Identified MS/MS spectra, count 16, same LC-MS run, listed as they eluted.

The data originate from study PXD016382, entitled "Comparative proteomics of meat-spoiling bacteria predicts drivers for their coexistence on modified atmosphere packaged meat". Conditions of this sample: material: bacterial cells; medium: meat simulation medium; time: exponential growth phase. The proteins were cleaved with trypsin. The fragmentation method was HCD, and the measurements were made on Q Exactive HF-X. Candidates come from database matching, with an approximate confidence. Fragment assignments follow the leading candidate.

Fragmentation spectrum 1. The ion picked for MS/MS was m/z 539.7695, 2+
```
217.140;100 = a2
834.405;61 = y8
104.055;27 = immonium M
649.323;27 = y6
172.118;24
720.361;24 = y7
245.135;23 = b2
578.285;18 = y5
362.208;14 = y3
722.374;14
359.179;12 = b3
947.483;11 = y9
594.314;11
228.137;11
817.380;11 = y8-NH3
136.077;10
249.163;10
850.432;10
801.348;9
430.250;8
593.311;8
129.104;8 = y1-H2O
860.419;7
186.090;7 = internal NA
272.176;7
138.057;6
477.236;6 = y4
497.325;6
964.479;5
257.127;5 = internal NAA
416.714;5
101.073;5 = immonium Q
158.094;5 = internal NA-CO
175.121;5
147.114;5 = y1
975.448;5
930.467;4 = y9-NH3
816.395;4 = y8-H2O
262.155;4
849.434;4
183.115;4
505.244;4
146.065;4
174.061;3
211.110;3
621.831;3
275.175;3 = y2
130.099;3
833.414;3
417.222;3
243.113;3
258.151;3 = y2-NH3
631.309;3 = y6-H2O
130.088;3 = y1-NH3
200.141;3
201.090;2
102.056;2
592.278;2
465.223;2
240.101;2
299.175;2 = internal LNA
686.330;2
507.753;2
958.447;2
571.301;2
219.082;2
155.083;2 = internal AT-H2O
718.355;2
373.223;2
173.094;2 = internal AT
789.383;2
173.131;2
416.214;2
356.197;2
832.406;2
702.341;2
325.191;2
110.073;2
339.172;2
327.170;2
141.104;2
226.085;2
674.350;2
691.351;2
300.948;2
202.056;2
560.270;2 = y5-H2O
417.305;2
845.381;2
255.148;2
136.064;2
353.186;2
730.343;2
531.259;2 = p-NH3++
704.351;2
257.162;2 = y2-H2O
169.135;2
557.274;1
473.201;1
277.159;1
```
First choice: MLNAATDSQK
Chance of being right: 99%
Alternative assignments: none found
Precursor error: +11.1 ppm
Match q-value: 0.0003
Residues whose order the peaks leave open: none
Likely also present: INQQYGTPR, charge 2, m/z 538.79; its peaks: y1 175.12, b2 228.14, y2 272.18, b3 356.20, y3 373.22, y5 593.31, y7 849.43

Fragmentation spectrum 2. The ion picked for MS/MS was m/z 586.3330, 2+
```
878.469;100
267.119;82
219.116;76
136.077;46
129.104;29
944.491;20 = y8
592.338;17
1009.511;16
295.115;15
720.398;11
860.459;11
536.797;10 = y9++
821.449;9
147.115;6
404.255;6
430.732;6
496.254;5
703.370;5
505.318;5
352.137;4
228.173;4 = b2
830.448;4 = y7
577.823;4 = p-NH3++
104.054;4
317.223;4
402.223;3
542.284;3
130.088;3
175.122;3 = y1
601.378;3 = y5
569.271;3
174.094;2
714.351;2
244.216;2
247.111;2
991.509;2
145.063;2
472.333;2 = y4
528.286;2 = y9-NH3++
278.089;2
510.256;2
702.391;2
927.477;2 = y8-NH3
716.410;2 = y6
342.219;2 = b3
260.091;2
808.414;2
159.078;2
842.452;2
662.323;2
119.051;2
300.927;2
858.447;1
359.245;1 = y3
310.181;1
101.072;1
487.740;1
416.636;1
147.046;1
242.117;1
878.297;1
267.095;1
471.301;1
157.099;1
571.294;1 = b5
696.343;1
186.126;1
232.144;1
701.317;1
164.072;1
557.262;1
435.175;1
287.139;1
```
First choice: VKNNDELAIR
Chance of being right: 90%
Alternative assignments: none found
Precursor error: +13.4 ppm
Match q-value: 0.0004
Residues whose order the peaks leave open: A8-I9
Likely also present: YMGTQSTSGLK, charge 2, m/z 586.79; its peaks: y1 147.12, b2 295.12, y3 317.22, b3 352.14, y4 404.26, y6 592.34, y7 720.40, y8 821.45, y9 878.47, y10 1009.51

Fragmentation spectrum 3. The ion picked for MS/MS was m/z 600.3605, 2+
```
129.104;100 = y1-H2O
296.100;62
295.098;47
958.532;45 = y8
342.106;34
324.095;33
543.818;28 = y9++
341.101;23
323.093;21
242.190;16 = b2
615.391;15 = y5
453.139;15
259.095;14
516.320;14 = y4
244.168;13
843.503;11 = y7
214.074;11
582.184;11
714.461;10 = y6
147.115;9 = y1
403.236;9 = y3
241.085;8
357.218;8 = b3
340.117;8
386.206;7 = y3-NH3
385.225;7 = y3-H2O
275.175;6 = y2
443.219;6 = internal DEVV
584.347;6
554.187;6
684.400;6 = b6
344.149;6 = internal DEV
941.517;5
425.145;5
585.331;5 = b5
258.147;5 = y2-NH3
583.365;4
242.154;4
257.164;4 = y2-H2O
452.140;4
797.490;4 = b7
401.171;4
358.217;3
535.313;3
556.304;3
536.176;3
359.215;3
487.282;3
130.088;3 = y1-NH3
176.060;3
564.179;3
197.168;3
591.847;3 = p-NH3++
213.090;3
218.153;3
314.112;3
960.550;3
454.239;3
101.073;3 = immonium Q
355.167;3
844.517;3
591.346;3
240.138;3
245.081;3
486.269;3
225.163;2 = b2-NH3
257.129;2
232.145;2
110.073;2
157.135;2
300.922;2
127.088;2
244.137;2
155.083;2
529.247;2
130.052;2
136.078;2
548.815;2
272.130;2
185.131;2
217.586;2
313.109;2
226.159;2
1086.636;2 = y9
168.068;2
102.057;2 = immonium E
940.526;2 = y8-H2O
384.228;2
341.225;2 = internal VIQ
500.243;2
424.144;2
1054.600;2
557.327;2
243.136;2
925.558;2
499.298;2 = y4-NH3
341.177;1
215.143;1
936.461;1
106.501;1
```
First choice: LKDEVVIQQK
Chance of being right: 99%
Alternative assignments: none found
Precursor error: +11.9 ppm
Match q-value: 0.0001
Residues whose order the peaks leave open: none

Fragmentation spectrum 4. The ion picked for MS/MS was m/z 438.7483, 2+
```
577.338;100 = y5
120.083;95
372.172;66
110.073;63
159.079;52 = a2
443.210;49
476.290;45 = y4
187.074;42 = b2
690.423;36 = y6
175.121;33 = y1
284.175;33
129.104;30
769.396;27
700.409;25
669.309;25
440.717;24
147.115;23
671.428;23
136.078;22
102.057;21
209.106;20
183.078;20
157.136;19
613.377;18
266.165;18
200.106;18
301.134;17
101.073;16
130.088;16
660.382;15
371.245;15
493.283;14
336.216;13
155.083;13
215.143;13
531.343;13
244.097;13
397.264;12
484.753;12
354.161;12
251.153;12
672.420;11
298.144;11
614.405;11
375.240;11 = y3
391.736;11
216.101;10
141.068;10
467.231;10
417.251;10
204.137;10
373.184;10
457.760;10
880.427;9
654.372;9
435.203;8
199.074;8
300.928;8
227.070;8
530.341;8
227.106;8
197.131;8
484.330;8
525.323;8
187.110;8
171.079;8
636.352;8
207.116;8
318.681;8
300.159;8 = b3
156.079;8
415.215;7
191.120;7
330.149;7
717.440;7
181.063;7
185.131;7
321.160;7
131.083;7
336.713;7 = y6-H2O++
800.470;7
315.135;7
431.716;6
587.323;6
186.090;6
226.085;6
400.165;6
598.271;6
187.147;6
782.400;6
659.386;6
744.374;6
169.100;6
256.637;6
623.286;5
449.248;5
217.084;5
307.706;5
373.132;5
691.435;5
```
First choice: DALTTTVR
Chance of being right: 99%
Alternative assignments: none found
Precursor error: +12.3 ppm
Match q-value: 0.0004
Residues whose order the peaks leave open: D1-A2, T6-V7

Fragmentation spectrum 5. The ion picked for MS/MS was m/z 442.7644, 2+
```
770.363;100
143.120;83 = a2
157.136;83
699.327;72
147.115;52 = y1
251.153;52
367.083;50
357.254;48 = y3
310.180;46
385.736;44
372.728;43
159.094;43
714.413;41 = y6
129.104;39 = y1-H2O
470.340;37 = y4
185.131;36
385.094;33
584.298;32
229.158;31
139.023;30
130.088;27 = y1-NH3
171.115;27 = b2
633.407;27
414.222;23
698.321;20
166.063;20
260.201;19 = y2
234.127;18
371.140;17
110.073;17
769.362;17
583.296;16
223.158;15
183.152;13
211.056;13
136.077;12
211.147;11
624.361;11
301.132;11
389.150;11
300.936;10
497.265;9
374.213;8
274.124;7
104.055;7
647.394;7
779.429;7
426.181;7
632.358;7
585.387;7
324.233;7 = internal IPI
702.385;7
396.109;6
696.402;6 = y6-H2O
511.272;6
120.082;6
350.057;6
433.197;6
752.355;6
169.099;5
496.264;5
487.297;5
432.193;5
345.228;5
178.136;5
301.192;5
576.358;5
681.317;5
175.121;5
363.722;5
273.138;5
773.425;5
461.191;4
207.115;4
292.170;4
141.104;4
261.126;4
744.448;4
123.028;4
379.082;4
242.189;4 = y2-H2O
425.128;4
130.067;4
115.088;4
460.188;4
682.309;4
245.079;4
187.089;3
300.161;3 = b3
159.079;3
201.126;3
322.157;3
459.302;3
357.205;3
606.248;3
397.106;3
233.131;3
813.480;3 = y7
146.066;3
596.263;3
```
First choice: AVEDIPIK
Chance of being right: 99%
Alternative assignments: none found
Precursor error: +14.4 ppm
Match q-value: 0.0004
Residues whose order the peaks leave open: none

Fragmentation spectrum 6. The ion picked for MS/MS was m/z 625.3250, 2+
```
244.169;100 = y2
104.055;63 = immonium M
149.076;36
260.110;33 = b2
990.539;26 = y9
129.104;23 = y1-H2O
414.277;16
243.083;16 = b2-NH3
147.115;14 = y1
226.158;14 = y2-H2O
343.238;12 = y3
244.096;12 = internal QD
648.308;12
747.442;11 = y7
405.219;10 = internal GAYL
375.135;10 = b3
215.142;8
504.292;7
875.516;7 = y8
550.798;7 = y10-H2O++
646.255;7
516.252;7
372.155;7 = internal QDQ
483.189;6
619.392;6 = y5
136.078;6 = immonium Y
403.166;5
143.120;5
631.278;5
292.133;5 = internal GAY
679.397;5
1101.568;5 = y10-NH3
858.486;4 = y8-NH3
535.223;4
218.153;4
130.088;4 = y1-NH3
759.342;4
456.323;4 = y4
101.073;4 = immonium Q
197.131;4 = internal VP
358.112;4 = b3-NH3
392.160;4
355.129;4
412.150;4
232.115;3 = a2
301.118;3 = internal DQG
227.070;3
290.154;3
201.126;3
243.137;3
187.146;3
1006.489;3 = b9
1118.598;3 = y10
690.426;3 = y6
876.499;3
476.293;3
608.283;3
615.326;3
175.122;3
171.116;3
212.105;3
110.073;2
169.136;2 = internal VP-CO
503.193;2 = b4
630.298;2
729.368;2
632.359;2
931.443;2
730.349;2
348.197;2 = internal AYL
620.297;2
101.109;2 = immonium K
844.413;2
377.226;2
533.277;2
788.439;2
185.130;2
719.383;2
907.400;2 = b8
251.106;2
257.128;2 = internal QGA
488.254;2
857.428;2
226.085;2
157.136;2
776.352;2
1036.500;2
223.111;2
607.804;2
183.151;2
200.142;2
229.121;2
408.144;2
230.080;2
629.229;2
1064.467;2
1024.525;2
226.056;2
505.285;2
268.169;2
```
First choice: MQDQGAYLVPK
Chance of being right: 99%
Alternative assignments: none found
Precursor error: +14.5 ppm
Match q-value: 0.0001
Residues whose order the peaks leave open: none

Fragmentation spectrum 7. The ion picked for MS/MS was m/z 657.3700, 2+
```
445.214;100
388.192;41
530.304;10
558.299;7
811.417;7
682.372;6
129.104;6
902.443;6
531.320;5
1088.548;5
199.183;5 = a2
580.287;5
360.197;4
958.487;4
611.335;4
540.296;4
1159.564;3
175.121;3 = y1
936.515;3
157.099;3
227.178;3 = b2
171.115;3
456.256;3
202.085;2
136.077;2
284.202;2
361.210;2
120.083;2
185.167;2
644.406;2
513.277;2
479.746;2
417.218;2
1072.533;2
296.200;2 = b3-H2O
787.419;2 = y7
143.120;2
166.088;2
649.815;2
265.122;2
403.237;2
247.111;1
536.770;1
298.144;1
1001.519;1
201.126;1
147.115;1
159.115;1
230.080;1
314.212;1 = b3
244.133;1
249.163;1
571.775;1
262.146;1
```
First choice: ILSVNGNDVINR
Chance of being right: 90%
Alternative assignments: none found
Precursor error: +11.8 ppm
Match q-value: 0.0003
Residues whose order the peaks leave open: V4-N5, G6-N11

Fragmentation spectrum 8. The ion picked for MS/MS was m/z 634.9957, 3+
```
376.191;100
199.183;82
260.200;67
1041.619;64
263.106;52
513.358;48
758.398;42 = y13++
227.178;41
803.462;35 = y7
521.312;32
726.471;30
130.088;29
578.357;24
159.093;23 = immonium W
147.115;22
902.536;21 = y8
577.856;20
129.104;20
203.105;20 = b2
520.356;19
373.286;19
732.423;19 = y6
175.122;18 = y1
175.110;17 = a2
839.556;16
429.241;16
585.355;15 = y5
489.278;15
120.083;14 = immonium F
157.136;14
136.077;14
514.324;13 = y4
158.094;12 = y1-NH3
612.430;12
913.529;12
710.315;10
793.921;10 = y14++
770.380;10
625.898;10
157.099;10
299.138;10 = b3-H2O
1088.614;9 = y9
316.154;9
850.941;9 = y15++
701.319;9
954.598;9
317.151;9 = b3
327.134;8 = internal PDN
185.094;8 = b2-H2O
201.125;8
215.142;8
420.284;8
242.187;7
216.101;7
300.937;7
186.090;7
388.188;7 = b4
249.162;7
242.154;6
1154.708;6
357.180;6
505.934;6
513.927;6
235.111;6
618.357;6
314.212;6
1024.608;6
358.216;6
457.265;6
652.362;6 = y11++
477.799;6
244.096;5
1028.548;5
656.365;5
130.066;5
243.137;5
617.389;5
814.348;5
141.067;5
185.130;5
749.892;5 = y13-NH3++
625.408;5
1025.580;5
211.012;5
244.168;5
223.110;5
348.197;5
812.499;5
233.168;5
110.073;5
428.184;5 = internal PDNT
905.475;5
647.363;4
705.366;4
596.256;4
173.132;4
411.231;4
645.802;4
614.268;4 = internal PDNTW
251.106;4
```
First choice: TTNAPDNTWVAFAPNKR
Chance of being right: 99%
Alternative assignments: none found
Precursor error: +14.1 ppm
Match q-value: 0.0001
Residues whose order the peaks leave open: P5-D6, N7-T8, P14-K16
Likely also present: ILSDLNVPLKR, charge 2, m/z 634.40; its peaks: b2 227.18, b3 314.21, b4 429.24, y4 513.36, y5 612.43, y6 726.47, y7 839.56, y9 1041.62, y10 1154.71

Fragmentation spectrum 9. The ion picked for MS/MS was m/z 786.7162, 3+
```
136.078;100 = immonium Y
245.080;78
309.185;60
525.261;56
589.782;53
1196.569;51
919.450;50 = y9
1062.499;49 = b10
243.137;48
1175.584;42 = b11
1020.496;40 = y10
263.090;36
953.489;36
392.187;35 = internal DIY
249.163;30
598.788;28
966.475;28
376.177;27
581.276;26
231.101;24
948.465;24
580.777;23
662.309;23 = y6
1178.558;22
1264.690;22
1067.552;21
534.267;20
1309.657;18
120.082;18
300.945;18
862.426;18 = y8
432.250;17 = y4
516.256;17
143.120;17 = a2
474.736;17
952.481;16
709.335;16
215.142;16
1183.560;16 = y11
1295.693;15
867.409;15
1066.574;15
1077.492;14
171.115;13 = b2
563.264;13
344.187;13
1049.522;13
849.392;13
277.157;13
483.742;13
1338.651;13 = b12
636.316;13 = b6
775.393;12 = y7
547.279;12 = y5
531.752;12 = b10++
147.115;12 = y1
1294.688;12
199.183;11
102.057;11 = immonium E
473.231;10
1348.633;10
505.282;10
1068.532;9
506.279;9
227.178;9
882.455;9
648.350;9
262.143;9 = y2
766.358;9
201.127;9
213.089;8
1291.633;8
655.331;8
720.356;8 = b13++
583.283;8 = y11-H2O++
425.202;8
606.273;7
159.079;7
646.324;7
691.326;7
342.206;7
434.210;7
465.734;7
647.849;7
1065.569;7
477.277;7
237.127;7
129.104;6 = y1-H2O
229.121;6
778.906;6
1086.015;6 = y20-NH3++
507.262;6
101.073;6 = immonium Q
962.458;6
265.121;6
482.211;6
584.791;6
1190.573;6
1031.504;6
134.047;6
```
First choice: AVQEAHPDVDIYTGSLDDGLDK
Chance of being right: 99%
Alternative assignments: none found
Precursor error: +10.4 ppm
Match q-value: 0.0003
Residues whose order the peaks leave open: A1-V2, Q3-H6, P7-D10, G19-L20
Likely also present: EGGHTVGAGTVTEIED, charge 2, m/z 786.37; its peaks: y1 134.05, y2 263.09, y3 376.18, b6 581.28, y5 606.27, b8 709.34, b9 766.36, b10 867.41, b11 966.48, b13 1196.57, b14 1309.66

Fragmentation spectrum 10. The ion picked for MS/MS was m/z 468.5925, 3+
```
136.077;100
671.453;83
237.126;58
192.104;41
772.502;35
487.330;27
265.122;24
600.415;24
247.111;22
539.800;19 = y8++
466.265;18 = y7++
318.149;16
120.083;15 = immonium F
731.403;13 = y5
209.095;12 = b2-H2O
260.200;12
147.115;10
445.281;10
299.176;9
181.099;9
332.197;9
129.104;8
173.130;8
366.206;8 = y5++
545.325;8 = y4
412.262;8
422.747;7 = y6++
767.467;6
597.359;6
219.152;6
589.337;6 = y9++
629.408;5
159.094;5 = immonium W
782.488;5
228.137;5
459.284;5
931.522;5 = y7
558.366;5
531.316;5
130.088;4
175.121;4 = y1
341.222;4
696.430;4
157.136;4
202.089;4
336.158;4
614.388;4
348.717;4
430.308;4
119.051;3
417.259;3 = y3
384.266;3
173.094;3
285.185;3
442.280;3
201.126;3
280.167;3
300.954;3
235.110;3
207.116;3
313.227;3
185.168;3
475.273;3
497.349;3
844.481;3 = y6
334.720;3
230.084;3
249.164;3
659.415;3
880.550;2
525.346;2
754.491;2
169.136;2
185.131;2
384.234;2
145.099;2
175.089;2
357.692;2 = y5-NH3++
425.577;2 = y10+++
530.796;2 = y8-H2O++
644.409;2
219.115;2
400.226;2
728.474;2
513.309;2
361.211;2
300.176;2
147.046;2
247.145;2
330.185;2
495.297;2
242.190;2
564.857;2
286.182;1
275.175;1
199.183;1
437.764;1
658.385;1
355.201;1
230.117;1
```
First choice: EPVFSLWQNKR
Chance of being right: 99%
Alternative assignments: none found
Precursor error: +14.2 ppm
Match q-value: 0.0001
Residues whose order the peaks leave open: N9-K10

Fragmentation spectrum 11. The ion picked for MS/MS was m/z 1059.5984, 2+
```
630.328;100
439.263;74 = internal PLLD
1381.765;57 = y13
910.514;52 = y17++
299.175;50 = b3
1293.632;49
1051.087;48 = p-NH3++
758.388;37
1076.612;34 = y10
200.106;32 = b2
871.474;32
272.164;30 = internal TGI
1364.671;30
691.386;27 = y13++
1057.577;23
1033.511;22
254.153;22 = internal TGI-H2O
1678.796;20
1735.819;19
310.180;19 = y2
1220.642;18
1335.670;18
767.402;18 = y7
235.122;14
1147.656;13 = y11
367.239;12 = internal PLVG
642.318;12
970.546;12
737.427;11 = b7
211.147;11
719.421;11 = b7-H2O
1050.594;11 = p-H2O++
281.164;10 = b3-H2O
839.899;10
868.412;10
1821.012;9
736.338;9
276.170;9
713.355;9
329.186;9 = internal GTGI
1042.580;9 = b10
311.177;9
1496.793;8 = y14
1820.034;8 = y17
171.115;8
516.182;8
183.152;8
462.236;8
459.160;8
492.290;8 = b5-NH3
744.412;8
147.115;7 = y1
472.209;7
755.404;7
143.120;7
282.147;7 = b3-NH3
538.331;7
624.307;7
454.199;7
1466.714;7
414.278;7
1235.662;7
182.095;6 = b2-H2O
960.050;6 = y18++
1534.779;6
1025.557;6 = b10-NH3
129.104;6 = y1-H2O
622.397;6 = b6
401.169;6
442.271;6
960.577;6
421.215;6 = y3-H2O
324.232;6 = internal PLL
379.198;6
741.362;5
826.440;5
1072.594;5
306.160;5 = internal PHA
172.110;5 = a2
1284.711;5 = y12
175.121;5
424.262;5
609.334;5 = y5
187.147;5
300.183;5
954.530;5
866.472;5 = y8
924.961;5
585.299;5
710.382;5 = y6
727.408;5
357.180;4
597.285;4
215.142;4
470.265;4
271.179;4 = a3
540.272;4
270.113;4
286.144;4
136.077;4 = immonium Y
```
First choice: QAVPLLDPHAPLVGTGIEYK
Chance of being right: 99%
Alternative assignments: none found
Precursor error: +14.2 ppm
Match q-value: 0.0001
Residues whose order the peaks leave open: Q1-A2, P4-L6, P11-L12, G16-E18

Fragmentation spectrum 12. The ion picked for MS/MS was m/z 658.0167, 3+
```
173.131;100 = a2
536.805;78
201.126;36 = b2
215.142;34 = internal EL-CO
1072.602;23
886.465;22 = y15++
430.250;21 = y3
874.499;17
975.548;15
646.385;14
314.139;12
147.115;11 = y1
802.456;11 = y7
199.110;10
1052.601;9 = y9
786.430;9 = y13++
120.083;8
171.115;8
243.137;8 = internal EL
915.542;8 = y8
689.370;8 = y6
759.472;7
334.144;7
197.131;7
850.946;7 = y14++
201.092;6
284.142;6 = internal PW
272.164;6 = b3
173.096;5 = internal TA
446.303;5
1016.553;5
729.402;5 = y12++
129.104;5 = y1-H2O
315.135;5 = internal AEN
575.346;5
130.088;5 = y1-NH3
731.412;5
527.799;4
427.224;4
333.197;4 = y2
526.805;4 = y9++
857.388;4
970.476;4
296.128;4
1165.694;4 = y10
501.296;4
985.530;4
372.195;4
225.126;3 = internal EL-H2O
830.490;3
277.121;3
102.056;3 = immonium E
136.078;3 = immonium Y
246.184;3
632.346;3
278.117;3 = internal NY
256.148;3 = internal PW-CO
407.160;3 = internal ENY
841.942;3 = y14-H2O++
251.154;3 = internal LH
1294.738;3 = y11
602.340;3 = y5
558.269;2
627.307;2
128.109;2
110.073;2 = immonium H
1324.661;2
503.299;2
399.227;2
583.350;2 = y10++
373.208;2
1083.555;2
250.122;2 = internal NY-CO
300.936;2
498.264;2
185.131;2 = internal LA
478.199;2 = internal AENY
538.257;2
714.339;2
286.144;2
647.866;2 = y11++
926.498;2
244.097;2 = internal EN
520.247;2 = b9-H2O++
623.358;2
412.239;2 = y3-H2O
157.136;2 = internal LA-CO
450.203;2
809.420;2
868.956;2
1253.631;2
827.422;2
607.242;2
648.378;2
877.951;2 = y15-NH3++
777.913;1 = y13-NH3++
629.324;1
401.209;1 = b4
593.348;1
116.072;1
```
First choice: SLAENYELHILSTAPWK
Chance of being right: 99%
Alternative assignments: none found
Precursor error: +9.2 ppm
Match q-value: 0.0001
Residues whose order the peaks leave open: S1-L2, T13-A14

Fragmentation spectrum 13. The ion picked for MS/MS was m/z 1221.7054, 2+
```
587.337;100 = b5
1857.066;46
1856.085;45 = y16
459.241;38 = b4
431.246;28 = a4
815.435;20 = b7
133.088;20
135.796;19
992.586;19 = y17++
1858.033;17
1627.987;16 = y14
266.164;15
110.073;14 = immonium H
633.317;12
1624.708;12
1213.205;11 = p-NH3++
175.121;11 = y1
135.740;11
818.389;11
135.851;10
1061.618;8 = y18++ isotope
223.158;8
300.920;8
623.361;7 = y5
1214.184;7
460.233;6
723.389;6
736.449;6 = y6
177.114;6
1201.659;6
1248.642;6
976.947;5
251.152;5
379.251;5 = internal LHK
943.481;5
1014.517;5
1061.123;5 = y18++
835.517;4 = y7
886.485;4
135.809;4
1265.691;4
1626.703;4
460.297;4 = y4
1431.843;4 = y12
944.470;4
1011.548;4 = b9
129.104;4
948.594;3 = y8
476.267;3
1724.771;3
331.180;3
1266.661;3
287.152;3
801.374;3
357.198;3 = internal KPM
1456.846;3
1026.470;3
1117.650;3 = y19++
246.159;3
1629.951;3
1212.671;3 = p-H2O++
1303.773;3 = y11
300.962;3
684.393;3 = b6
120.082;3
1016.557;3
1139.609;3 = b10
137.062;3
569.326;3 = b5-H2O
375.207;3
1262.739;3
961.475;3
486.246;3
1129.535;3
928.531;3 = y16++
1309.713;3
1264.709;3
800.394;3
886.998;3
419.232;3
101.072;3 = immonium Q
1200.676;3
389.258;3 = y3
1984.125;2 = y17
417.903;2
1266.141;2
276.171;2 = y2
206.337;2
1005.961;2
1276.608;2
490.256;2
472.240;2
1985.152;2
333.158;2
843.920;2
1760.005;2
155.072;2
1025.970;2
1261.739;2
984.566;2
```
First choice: [-17.0265]-QPLHKPMPVQQQVIVLYALTR
Chance of being right: 99%
Alternative assignments: none found
Precursor error: +14.1 ppm
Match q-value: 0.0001
Residues whose order the peaks leave open: Q1-P2, P8-V9, Q11-V13

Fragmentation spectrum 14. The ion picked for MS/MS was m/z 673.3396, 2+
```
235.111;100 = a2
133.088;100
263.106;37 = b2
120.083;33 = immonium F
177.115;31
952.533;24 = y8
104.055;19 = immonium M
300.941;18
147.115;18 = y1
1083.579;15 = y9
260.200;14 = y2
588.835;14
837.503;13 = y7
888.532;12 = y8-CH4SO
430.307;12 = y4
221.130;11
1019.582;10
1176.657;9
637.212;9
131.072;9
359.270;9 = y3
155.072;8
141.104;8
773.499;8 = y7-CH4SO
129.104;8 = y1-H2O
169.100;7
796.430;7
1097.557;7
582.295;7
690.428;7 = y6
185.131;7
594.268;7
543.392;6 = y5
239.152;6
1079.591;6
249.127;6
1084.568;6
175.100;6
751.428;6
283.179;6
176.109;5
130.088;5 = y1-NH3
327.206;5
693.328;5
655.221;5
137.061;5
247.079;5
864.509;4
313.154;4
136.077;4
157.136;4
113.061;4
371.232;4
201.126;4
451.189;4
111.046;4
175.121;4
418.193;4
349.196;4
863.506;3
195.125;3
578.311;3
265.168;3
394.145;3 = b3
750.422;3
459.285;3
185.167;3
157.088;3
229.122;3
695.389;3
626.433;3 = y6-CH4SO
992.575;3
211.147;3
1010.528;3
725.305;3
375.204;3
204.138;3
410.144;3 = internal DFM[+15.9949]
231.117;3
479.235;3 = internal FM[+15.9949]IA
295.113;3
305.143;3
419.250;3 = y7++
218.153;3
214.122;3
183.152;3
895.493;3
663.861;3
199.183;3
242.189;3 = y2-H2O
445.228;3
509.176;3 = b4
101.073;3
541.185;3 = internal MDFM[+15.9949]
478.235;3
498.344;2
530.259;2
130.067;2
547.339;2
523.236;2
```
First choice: DFMDFM[+15.9949]IAVLK
Chance of being right: 99%
Alternative assignments: none found
Precursor error: +14.0 ppm
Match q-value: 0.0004
Residues whose order the peaks leave open: D1-F2

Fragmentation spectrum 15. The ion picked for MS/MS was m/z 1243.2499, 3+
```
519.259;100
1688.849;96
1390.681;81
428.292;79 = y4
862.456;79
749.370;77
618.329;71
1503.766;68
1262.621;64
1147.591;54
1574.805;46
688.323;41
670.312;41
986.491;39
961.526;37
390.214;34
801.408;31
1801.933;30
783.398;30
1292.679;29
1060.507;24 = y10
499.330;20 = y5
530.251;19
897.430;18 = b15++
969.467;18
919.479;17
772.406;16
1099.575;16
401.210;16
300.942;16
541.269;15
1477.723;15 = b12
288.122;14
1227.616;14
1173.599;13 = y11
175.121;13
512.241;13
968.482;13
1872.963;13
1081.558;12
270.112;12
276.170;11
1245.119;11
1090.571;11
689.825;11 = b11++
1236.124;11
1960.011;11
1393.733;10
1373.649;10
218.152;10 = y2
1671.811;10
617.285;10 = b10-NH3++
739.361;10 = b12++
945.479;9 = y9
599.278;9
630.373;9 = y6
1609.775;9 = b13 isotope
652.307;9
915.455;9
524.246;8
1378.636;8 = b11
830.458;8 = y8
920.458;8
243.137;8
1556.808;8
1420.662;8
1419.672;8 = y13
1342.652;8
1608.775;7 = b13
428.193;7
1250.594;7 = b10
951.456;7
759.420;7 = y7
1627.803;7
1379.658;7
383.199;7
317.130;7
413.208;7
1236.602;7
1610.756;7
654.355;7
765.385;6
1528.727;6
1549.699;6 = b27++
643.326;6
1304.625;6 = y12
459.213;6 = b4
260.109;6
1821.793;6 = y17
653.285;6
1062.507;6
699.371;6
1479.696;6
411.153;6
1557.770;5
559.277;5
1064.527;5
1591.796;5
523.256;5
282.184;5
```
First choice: ETVEVYTHYQQVMQGISDAEDMLDDAEMAPLAK
Chance of being right: 90%
Alternative assignments: none found
Precursor error: +14.5 ppm
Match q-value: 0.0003
Residues whose order the peaks leave open: E1-E4, V5-Q10, Q14-G15, S17-E20, P30-L31, A32-K33

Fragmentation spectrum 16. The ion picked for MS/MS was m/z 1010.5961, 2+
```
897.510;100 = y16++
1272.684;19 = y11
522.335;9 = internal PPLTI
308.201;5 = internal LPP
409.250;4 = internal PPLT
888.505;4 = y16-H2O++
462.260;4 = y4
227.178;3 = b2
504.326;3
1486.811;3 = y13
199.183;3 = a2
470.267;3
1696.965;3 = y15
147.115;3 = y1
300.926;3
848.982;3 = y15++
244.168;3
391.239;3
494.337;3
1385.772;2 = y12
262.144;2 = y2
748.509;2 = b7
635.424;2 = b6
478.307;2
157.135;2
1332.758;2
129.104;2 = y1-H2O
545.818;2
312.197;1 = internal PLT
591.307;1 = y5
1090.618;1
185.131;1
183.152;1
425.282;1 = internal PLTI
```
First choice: LLPPLTIPTEQLLESLDK
Chance of being right: 99%
Alternative assignments: none found
Precursor error: +13.5 ppm
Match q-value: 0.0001
Residues whose order the peaks leave open: P4-L5, P8-L13, S15-L16